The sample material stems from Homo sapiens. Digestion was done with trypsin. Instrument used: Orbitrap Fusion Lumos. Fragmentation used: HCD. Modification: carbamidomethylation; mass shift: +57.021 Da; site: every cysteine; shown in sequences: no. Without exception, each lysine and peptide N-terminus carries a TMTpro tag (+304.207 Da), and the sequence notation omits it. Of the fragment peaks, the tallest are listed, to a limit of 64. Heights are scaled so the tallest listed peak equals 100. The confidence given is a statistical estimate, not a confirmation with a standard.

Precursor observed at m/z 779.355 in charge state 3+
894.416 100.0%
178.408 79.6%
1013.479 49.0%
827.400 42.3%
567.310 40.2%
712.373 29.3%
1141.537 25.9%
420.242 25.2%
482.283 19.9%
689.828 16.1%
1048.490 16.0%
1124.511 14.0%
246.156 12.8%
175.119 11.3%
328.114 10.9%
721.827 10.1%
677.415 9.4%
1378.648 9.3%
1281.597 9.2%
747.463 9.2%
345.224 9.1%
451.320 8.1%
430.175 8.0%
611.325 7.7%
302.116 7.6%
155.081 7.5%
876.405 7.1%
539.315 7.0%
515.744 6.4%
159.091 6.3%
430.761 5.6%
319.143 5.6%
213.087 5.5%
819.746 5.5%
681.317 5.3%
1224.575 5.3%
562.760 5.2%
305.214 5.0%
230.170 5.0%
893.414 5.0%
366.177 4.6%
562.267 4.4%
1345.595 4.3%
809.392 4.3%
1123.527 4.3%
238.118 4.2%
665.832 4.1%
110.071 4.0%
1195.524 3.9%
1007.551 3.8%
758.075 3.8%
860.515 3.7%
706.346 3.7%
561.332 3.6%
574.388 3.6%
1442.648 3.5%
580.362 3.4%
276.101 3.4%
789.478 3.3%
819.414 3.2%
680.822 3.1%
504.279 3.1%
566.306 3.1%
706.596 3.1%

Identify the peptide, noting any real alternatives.
DFPDDPGM[Oxidation]QWDTEHVAR
Est. probability: 99%

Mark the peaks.
immonium H = 110.071, internal PG = 155.081, immonium W = 159.091, y1 = 175.119, internal PD = 213.087, y2 = 246.156, internal M[Oxidation]Q = 276.101, internal PGM[Oxidation] = 302.116, whole tag = 305.214, internal PDD = 328.114, y3 = 345.224, internal EHV = 366.177, b1 = 420.242, internal QWD = 430.175, y4 = 482.283, a2 = 539.315, y9-H2O^2+ = 562.267, y9-NH3^2+ = 562.760, b2 = 567.310, y5 = 611.325, y12-CH4SO^2+ = 689.828, y6 = 712.373, y12^2+ = 721.827, y7-H2O = 809.392, y7 = 827.400, b5-H2O = 876.405, b5 = 894.416, y8 = 1013.479, b7 = 1048.490, y9-H2O = 1123.527, y9-NH3 = 1124.511, y9 = 1141.537, b8 = 1195.524, y10-CH4SO = 1224.575, y11-CH4SO = 1281.597, y11 = 1345.595, y12-CH4SO = 1378.648, y12 = 1442.648

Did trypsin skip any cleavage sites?
Zero.

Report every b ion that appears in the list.
b1, b2, b5, b7 and b8.